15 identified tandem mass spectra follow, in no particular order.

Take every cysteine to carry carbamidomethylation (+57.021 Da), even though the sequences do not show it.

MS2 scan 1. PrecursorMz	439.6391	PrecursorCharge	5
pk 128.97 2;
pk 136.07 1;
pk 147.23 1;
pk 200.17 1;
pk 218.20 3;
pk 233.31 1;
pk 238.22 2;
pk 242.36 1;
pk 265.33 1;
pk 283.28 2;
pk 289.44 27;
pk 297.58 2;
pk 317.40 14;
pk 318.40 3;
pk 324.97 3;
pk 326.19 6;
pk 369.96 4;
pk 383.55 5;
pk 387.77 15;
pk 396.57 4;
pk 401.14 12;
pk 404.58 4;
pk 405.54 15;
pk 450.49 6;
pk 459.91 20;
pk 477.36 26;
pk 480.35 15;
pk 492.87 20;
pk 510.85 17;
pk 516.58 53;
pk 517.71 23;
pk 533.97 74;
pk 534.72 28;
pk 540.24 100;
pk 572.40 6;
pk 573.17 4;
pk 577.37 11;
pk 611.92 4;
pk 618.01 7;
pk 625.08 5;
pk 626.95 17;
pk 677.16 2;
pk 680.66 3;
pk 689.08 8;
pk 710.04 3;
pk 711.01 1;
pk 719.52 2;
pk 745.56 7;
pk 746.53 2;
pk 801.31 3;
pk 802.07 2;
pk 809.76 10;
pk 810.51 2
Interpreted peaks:
- 218.20: y2 +AK
- 317.40: y3 +V
- 480.35: y4 +Y
- 577.37: y5 +P
- 289.44: y5 2+
- 324.97: y6 2+ +A
- 689.08: b10 2+
- 459.91: b10 3+
- 492.87: b11 3+ +V
- 516.58: b12 3+ +A
- 809.76: b13 2+ +A
- 540.24: b13 3+
- 626.95: b15 3+ +PY
Possible identities:
- KHIYREHFQHVAAPYVAK (99%)

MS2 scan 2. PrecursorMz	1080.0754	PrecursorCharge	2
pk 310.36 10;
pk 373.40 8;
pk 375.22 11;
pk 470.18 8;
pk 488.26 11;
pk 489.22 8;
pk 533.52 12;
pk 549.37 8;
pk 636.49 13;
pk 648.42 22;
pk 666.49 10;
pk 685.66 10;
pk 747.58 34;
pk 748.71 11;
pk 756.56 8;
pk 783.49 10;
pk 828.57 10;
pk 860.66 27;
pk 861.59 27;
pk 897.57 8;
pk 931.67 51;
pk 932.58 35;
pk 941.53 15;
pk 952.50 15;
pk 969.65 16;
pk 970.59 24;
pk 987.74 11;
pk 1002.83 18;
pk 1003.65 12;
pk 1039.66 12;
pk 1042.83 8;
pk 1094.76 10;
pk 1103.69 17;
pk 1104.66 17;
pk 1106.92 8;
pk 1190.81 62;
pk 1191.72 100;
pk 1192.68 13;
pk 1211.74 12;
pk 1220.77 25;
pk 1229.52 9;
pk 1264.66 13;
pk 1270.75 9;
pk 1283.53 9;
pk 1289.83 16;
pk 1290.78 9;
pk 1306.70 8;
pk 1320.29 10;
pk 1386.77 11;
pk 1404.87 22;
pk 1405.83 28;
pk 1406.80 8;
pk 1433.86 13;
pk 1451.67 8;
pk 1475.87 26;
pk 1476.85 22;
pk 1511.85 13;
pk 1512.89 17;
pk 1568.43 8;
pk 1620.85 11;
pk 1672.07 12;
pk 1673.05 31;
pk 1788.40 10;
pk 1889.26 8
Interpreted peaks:
- 533.52: y5
- 648.42: y6 +D
- 747.58: y7 +V
- 860.66: y8 +L
- 931.67: y9 +A
- 1002.83: y10 +A
- 1103.69: y11 +T
- 1190.81: y12 +S
- 1289.83: y13 +V
- 1404.87: y14 +D
- 1475.87: y15 +A
- 1672.07: y17 +PV
- 373.40: b4
- 488.26: b5 +D
- 969.65: b10
- 1511.85: b16
- 756.56: b16 2+
- 636.49: y13-H2O 2+
- 666.49: b7-H2O
- 941.53: a10 or y19-H2O 2+
- 748.71: y7 isotope
- 932.58: y9 isotope
- 1003.65: y10 isotope
- 1290.78: y13 isotope
- 1476.85: y15 isotope
Possible identities:
- STAIDPVADVSTAALVDTTAIK (99%)

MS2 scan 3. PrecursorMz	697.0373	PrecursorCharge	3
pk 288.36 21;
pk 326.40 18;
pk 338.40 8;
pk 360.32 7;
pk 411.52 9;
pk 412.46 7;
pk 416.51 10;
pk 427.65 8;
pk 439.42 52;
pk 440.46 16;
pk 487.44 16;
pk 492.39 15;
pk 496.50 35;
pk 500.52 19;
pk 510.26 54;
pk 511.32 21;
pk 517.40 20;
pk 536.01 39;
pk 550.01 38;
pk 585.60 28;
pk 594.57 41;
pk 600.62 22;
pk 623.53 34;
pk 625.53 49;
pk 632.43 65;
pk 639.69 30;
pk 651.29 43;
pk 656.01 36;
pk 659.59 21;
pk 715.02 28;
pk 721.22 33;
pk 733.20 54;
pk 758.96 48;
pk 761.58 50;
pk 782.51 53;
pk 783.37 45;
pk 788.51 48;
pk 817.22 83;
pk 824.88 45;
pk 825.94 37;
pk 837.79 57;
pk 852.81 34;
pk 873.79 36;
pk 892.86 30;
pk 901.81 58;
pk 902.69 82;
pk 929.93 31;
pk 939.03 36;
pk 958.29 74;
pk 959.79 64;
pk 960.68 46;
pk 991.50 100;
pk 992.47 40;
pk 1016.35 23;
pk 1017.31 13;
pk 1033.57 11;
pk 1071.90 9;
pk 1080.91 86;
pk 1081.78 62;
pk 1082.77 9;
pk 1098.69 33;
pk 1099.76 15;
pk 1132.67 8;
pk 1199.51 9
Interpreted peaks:
- 288.36: y2 +LR
- 416.51: y3 +Q
- 517.40: y4 +T
- 632.43: y5 +D
- 761.58: y6 +E
- 991.50: y8 +TE
- 496.50: y8 2+
- 594.57: y10 2+ +PV
- 651.29: y11 2+ +N
- 733.20: y12 2+ +Y
- 939.03: y15 2+ +LLW
- 326.40: b3 +LVL
- 439.42: b4 +L
- 625.53: b5 +W
- 788.51: b6 +Y
- 902.69: b7 +N
- 500.52: b8 2+ +P
- 1098.69: b9 +V
- 550.01: b9 2+
- 600.62: b10 2+ +T
- 837.79: b14 2+
- 901.81: b15 2+ +Q
- 958.29: b16 2+ +L
- 487.44: y8-H2O 2+
- 585.60: y10-H2O 2+
- 440.46: b4 isotope
- 992.47: y8 isotope
- 1099.76: b9 isotope
Possible identities:
- LVLLWYNPVTEEDTQLR (99%)

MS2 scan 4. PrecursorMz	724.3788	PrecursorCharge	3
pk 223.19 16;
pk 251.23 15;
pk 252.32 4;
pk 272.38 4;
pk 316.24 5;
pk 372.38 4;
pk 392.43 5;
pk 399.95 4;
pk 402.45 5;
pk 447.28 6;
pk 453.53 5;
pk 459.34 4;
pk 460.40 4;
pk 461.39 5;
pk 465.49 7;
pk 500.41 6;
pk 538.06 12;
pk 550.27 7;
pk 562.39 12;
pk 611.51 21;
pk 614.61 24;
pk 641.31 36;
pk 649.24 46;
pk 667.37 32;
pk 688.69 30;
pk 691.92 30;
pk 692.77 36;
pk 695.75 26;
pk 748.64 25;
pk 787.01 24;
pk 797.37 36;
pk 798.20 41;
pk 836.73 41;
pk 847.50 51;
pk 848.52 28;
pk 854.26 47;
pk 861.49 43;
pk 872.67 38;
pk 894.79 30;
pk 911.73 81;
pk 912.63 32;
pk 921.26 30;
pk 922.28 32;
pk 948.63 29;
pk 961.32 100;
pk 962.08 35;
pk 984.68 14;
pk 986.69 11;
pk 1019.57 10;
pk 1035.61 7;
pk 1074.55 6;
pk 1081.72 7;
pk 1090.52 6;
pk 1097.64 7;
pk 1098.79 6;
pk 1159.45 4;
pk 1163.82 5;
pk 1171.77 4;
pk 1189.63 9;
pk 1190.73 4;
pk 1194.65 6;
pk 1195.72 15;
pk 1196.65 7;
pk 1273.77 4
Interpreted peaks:
- 847.50: y8
- 1074.55: y10 +KV
- 538.06: y10 2+
- 1189.63: y11 +D
- 797.37: y14 2+ +YLK
- 911.73: y16 2+ +DL
- 961.32: y17 2+ +V
- 641.31: y17 3+
- 695.75: y18 3+ +Y
- 251.23: b2 +SY
- 1097.64: b9
- 921.26: b16 2+
- 614.61: b16 3+
- 447.28: b4-H2O
- 550.27: a5
- 223.19: a2 or y4 2+
- 854.26: y15 2+ or b7
- 848.52: y8 isotope
- 1098.79: b9 isotope
- 1190.73: y11 isotope
Possible identities:
- SYVDLYLKDKVDETGNALK (99%)

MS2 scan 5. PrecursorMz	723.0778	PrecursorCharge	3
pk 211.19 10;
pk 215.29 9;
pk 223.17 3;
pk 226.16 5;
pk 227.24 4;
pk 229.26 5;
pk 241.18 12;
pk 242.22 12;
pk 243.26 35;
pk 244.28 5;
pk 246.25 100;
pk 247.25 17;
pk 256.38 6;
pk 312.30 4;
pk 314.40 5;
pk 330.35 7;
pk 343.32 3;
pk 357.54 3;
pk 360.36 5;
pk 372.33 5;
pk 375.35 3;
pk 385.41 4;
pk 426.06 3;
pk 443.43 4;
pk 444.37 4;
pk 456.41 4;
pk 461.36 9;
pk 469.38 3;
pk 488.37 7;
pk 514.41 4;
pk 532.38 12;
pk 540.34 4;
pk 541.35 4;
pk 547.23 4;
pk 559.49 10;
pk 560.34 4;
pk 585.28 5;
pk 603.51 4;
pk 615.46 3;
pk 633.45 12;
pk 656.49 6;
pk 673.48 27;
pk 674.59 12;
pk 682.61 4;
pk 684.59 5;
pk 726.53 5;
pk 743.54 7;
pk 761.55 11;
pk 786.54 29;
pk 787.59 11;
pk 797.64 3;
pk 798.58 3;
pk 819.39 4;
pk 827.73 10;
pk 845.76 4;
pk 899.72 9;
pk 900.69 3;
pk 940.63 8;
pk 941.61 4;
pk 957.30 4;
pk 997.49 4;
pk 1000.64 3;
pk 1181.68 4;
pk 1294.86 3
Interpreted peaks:
- 246.25: y2 +AR
- 375.35: y3 +E
- 488.37: y4 +L
- 559.49: y5 +A
- 673.48: y6 +N
- 786.54: y7 +L
- 899.72: y8 +I
- 1000.64: y9 +T
- 827.73: y15 2+
- 256.38: b3 +AAL
- 385.41: b4 +E
- 514.41: b5 +E
- 461.36: b13 3+
- 229.26: y2-NH3
- 541.35: y5-H2O
- 656.49: y6-NH3
- 560.34: y5 isotope
- 674.59: y6 isotope
- 787.59: y7 isotope
- 900.69: y8 isotope
Possible identities:
- AALEEALKRANTILNALEAR (99%)

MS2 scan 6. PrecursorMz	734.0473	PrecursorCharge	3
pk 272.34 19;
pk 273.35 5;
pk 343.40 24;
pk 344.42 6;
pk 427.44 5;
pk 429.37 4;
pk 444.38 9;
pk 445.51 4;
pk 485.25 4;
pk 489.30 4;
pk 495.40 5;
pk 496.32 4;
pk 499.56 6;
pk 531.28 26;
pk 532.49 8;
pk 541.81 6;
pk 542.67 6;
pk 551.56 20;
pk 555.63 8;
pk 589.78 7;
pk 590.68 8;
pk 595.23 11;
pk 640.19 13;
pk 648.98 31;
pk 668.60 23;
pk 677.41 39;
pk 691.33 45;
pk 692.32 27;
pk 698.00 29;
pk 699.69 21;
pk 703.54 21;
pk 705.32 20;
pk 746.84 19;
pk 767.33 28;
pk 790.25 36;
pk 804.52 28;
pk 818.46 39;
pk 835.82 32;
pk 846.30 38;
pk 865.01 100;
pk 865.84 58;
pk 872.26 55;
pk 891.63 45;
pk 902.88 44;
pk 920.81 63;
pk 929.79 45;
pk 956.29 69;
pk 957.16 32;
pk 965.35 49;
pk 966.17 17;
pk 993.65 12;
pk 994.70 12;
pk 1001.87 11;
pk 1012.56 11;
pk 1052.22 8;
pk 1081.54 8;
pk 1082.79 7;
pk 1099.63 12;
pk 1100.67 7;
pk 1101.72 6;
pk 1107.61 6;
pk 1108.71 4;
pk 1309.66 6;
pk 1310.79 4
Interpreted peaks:
- 272.34: y2 +PR
- 343.40: y3 +A
- 444.38: y4 +T
- 531.28: y5 +S
- 691.33: y6 +C
- 804.52: y7 +L
- 891.63: y8 +S
- 551.56: y10 2+ +PL
- 595.23: y11 2+ +S
- 767.33: y15 2+
- 1001.87: y19 2+
- 555.63: b5
- 668.60: b6 +L
- 1012.56: b10
- 1099.63: b11 +S
- 1309.66: b13 +PL
- 835.82: b16 2+ +SLC
- 929.79: b18 2+ +ST
- 965.35: b19 2+ +A
- 994.70: b10-H2O
- 920.81: b18-H2O 2+
- 956.29: b19-H2O 2+
- 692.32: y6 isotope
- 1100.67: b11 isotope
- 1310.79: b13 isotope
Possible identities:
- VVDLQLGGTESPLSLCSTAPR (99%)

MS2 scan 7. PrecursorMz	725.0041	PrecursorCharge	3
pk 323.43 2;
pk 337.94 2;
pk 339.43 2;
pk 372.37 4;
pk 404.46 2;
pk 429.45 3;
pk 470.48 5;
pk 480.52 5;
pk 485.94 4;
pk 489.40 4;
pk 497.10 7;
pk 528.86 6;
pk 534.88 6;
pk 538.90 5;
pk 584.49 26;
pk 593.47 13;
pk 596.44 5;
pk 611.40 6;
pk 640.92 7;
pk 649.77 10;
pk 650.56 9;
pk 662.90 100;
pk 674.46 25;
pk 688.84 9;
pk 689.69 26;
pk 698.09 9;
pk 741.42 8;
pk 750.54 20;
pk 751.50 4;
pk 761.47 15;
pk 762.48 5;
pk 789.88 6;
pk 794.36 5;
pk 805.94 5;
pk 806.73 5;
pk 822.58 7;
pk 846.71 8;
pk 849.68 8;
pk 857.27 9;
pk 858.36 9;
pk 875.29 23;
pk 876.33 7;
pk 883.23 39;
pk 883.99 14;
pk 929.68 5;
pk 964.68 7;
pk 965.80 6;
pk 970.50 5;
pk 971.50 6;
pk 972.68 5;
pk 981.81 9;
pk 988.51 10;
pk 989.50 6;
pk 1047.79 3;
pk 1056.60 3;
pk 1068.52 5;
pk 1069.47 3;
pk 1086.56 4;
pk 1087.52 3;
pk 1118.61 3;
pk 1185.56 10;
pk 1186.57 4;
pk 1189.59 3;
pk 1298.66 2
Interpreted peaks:
- 674.46: y6
- 761.47: y7 +S
- 875.29: y8 +N
- 988.51: y9 +I
- 849.68: y15 2+
- 1086.56: b9
- 1185.56: b10 +V
- 593.47: b10 2+
- 1298.66: b11 +I
- 649.77: b11 2+
- 750.54: b13 2+ +NS
- 964.68: b17 2+
- 857.27: y8-H2O
- 970.50: y9-H2O
- 1068.52: b9-H2O
- 584.49: b10-H2O 2+
- 698.09: b12-H2O 2+
- 741.42: b13-H2O 2+
- 762.48: y7 isotope
- 876.33: y8 isotope
- 989.50: y9 isotope
- 1069.47: b9-H2O isotope
- 1186.57: b10 isotope
Possible identities:
- RGDFTTFCTVINSPSDEAR (90%)

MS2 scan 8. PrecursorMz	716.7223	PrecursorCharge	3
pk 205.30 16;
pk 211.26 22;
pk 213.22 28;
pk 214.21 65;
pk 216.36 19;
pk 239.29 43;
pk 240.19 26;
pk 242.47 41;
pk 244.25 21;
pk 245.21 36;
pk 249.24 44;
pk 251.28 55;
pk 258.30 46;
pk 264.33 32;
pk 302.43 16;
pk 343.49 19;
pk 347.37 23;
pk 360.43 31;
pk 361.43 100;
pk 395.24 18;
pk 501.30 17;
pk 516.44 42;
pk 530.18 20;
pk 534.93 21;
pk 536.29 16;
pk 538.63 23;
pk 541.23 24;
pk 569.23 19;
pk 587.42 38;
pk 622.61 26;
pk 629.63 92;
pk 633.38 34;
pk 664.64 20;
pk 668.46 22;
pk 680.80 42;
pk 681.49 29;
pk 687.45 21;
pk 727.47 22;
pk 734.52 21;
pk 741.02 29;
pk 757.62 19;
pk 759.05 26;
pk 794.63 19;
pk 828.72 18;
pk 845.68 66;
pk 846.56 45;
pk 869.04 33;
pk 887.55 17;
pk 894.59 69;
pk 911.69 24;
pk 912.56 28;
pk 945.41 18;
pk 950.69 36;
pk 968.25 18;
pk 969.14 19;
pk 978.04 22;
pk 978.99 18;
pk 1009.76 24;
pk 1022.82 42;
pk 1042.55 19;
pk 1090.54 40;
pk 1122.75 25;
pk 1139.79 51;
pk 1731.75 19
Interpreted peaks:
- 516.44: y4
- 629.63: y5 +I
- 845.68: y7 +TD
- 1139.79: y9 +YM
- 741.02: y12 2+ +LID
- 968.25: y16 2+
- 214.21: b2 +NV
- 361.43: b3 +F
- 668.46: b6 +GLH
- 1009.76: b9 +LID
- 828.72: y7-NH3
- 1122.75: y9-NH3
- 894.59: b8 or y15 2+
- 846.56: y7 isotope
Possible identities:
- NVFGLHLIDYMTDILKQK (90%)

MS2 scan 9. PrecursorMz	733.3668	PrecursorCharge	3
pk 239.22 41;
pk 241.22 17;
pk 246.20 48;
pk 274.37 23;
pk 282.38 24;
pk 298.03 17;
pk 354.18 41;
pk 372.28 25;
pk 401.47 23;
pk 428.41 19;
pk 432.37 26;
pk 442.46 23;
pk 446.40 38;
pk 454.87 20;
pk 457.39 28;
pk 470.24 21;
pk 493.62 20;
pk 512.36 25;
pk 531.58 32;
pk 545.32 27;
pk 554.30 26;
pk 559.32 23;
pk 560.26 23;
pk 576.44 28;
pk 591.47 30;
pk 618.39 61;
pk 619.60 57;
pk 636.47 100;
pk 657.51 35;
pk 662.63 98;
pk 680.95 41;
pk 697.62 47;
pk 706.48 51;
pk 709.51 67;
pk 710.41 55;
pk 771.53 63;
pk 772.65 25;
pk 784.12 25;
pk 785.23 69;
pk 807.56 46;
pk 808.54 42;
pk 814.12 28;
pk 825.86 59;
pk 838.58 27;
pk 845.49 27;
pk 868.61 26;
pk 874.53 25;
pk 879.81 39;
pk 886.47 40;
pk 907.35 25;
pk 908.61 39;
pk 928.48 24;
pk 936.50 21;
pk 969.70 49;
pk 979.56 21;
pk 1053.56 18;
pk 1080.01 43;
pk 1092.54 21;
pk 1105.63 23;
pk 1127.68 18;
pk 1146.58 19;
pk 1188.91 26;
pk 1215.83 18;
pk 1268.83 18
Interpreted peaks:
- 246.20: y2 +VK
- 442.46: y4 +PV
- 657.51: y6 +SQ
- 771.53: y7 +N
- 908.61: y8 +H
- 454.87: y8 2+
- 512.36: y9 2+ +D
- 446.40: b5
- 874.53: b8 +KYH
- 772.65: y7 isotope
Possible identities:
- SLGGMKYHVMADHNSQPVVK (90%)

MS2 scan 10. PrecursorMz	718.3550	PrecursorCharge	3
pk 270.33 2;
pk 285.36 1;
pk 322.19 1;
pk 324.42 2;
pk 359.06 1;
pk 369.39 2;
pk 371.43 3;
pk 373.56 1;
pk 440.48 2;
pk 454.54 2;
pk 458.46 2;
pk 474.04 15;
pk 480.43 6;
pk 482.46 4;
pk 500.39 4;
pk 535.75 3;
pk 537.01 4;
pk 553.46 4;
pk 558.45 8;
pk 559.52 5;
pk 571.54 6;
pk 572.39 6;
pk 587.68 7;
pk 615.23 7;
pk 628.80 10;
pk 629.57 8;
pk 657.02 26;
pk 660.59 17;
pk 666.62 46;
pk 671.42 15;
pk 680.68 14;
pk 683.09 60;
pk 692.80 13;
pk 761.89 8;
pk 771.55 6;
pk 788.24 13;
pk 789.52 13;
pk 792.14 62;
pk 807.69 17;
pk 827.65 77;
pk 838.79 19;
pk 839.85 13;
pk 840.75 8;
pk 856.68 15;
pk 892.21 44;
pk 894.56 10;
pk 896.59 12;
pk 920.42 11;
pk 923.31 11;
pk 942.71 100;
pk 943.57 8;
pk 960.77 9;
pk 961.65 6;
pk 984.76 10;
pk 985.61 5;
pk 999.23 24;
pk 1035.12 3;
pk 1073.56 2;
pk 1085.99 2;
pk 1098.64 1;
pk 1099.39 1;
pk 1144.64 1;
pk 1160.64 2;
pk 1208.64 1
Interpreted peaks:
- 440.48: y7 2+
- 683.09: y12 2+
- 792.14: y14 2+ +FA
- 827.65: y15 2+ +A
- 892.21: y16 2+ +E
- 942.71: y17 2+ +T
- 999.23: y18 2+ +I
- 666.62: y18 3+
- 371.43: b4
- 500.39: b5 +E
- 571.54: b6 +A
- 789.52: b8 +FA
- 771.55: b8-H2O
- 628.80: y17 3+ or b13-H2O 2+
Possible identities:
- GVITEAFAGDDVVADFNREK (90%)

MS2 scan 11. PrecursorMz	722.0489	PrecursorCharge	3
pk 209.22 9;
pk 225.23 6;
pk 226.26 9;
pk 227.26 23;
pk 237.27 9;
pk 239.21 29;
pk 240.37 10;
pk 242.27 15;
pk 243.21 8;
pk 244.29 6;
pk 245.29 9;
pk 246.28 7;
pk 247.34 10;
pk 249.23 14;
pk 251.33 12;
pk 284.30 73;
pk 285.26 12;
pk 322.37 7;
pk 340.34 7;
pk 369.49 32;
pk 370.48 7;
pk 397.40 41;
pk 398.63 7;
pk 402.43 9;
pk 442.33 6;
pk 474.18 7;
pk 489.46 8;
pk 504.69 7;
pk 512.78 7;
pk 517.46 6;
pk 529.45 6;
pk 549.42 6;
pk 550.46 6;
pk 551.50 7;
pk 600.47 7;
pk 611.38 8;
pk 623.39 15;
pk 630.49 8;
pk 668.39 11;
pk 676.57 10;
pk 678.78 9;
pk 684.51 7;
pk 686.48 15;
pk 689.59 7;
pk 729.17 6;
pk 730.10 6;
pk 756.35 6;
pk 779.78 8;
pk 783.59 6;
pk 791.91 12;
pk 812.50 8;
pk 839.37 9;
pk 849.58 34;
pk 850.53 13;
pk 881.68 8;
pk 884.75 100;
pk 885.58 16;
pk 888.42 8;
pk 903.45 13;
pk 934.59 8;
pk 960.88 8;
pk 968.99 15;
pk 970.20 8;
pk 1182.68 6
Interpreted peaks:
- 812.50: y6
- 729.17: y12 2+
- 779.78: y13 2+ +T
- 884.75: y15 2+ +PL
- 284.30: b3 +LGL
- 397.40: b4 +I
Possible identities:
- LGLIPLTSDDIVDKMQYSR (90%)

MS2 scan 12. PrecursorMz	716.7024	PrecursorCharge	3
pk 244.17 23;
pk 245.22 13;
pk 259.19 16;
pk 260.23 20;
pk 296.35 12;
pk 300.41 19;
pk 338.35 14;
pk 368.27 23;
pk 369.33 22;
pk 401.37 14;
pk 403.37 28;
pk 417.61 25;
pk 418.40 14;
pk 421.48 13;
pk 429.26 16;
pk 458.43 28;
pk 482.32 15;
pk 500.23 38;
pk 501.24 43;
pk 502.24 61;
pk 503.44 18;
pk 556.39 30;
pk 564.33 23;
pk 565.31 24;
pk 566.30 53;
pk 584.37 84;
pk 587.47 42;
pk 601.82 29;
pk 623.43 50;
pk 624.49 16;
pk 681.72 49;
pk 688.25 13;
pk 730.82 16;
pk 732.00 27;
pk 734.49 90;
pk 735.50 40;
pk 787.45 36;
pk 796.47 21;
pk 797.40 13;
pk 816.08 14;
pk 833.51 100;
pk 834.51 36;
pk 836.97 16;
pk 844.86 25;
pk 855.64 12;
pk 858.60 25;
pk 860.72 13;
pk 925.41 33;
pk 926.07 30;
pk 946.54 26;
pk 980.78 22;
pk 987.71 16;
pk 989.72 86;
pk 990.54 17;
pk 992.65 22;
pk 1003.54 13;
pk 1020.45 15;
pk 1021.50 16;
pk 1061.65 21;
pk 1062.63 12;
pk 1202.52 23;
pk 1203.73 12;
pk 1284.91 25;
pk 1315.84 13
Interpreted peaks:
- 260.23: y2 +IK
- 458.43: y4 +PT
- 587.47: y5 +E
- 734.49: y6 +M(ox)
- 833.51: y7 +V
- 946.54: y8 +I
- 1061.65: y9 +D
- 681.72: y12 2+ +ATK
- 796.47: y14 2+ +MV
- 860.72: y15 2+ +Q
- 925.41: y16 2+ +E
- 989.72: y17 2+ +E
- 300.41: b3 +AVE
- 429.26: b4 +E
- 688.25: b6 +QM
- 787.45: b7 +V
- 858.60: b8 +A
- 601.82: b11 2+ +TKD
- 1315.84: b12 +I
- 980.78: y17-H2O 2+
- 836.97: b15-H2O 2+
- 992.65: b18-H2O 2+
- 735.50: y6 isotope
- 834.51: y7 isotope
- 1062.63: y9 isotope
Possible identities:
- AVEEQMVATKDIVM(ox)EPTIK (99%)

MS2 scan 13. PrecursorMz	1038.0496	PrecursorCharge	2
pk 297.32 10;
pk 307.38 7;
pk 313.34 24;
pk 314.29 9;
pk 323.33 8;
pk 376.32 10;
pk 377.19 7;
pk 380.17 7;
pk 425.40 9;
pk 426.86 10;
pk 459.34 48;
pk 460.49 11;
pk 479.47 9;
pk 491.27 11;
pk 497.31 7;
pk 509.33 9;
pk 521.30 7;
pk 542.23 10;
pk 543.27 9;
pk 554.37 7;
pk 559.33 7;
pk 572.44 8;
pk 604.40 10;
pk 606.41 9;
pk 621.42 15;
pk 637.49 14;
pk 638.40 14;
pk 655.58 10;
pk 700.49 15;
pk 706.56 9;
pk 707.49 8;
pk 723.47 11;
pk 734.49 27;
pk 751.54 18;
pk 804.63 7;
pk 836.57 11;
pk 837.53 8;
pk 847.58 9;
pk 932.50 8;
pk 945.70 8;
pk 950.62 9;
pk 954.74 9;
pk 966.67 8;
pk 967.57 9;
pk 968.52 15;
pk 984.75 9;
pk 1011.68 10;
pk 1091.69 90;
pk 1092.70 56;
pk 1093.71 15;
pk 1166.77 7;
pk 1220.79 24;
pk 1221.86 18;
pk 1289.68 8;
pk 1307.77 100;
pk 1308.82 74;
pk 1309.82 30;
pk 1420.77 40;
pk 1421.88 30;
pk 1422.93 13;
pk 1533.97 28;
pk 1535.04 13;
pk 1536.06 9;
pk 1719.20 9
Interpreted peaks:
- 459.34: y4
- 572.44: y5 +L
- 700.49: y6 +Q
- 847.58: y7 +F
- 1091.69: y9 +PF
- 1220.79: y10 +E
- 1307.77: y11 +S
- 1420.77: y12 +I
- 1533.97: y13 +L
- 542.23: b5
- 554.37: y5-H2O
- 1289.68: y11-H2O
- 637.49: b6-H2O
- 638.40: b6-NH3
- 751.54: b7-NH3
- 967.57: b9-NH3
- 460.49: y4 isotope
- 1092.70: y9 isotope
- 1221.86: y10 isotope
- 1308.82: y11 isotope
- 1421.88: y12 isotope
- 1535.04: y13 isotope
Possible identities:
- NNQGQLISEPFFQLPSKK (99%)

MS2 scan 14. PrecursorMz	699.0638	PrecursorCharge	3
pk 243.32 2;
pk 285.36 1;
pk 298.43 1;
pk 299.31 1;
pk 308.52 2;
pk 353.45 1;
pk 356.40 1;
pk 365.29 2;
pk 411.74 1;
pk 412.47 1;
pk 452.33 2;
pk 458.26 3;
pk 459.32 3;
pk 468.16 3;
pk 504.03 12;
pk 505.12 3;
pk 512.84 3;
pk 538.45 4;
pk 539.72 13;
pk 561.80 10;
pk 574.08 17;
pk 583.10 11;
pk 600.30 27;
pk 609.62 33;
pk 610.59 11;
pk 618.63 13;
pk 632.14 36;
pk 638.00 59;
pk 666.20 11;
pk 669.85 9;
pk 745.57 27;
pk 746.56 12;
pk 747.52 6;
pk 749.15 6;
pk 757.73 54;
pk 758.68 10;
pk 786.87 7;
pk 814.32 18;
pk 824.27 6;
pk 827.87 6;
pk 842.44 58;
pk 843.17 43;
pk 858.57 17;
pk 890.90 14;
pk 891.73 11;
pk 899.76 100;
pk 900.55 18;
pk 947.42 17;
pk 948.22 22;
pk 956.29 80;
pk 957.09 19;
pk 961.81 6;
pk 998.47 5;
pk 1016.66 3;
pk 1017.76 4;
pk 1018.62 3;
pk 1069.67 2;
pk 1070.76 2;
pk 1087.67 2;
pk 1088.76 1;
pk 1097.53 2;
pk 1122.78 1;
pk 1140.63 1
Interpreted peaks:
- 757.73: y12 2+
- 814.32: y13 2+ +I
- 842.44: y14 2+ +G
- 899.76: y15 2+ +N
- 956.29: y16 2+ +L
- 638.00: y16 3+
- 452.33: b5-NH3
- 600.30: y9 2+ or y15 3+
Possible identities:
- AILNGIDSINKVLEHFRR (90%)

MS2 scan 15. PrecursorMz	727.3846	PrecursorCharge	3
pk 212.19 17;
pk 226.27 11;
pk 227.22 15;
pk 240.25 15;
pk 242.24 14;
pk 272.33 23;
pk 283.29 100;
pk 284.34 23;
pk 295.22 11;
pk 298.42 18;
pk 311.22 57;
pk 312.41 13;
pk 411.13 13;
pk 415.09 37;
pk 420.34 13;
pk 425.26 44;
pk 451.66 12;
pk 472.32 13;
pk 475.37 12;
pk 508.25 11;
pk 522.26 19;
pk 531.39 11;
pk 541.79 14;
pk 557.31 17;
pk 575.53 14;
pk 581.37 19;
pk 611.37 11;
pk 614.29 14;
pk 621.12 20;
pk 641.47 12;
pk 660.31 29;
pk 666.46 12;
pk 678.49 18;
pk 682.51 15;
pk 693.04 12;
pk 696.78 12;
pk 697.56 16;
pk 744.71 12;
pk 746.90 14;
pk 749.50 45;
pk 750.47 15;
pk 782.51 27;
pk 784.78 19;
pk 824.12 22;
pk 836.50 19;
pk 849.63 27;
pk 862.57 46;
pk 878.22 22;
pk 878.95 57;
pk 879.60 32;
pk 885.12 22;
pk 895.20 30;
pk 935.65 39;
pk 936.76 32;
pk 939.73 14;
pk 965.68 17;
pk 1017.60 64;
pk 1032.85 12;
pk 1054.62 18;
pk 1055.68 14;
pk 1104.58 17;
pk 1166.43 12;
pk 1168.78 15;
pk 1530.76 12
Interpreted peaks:
- 420.34: y3 +SWK
- 878.95: y16 2+
- 935.65: y17 2+ +N
- 311.22: b2 +FY
- 425.26: b3 +N
- 522.26: b4 +P
- 666.46: b12 2+
- 283.29: a2
- 1017.60: y9 or b18 2+
Possible identities:
- FYNPVTSLLKPAGEKDSWK (90%)

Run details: Sample species: Gallus gallus. SILAC labelling (Arg10, Lys8), chromosome scaffold isolation; LC-MS/MS on LTQ Orbitrap Velos with CID and ion trap MS2. Digestion enzyme: trypsin. Tandem mass spectra were obtained on LTQ Orbitrap Velos. The fragment scans are low resolution (about ±0.5 m/z).